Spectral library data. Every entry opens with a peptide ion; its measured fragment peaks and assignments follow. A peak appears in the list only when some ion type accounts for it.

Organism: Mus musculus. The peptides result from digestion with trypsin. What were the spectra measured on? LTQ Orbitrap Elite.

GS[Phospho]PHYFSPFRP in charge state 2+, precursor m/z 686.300
110.07 = 8 H immonium
120.08 = 5 F immonium
224.10 = 16 b3-H3PO4
361.16 = 9 b4-H3PO4
516.29 = 7 y4
603.33 = 7 y5
637.31 = 100 precursor-H3PO4++
750.39 = 16 y6
913.46 = 33 y7
1050.52 = 33 y8
Confidence: confident, 99%

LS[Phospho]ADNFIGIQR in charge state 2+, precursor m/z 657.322
175.12 = 52 y1
473.28 = 100 y4
586.37 = 54 y5
608.33 = 62 precursor-H3PO4++
733.43 = 21 y6
847.48 = 35 y7
962.51 = 28 y8
Confidence: fairly confident, 90%